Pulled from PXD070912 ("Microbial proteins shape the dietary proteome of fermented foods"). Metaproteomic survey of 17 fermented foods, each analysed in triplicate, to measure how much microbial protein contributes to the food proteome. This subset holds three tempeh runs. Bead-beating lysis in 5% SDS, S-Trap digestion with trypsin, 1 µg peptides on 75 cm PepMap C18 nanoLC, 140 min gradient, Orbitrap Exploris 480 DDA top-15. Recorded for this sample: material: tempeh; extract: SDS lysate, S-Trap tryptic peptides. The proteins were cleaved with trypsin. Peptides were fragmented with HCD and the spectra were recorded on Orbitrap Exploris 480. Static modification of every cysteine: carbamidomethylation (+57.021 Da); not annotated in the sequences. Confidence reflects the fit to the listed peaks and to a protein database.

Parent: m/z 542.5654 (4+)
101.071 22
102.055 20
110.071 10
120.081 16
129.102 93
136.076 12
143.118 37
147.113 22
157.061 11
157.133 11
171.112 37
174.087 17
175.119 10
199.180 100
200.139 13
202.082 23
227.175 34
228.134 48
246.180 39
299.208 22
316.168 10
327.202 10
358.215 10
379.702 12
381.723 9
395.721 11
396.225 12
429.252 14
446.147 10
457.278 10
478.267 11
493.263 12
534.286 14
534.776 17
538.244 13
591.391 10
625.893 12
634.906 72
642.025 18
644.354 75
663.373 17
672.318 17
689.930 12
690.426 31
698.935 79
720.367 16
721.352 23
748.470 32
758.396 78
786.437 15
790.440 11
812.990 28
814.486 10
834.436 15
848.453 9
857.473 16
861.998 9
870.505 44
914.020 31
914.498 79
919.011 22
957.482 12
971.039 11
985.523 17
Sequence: IINSDEVQSVVRPIKKDVK [99%]
PTMs: none | Elemental formula: C95H167N27O30 | Monoisotopic mass: 2166.2372 Da | Cleavages seen: 10 of 18 | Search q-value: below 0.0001 | Measured neutral mass: 2166.232 Da
Peak assignments: 199.180: a_2, 129.102: y_1-H2O, 698.935: y_12++, 634.906: y_11++, 870.505: y_15++, 246.180: y_2, 227.175: b_2, 748.470: y_13++, 914.020: y_16++, 690.426: y_12-NH3++, 812.990: y_14++, 101.071: imm Q, 147.113: y_1, 102.055: imm E, 672.318: b_6, 625.893: y_11-H2O++, 689.930: y_12-H2O++, 971.039: y_17++, 591.391: y_10++, 861.998: y_15-NH3++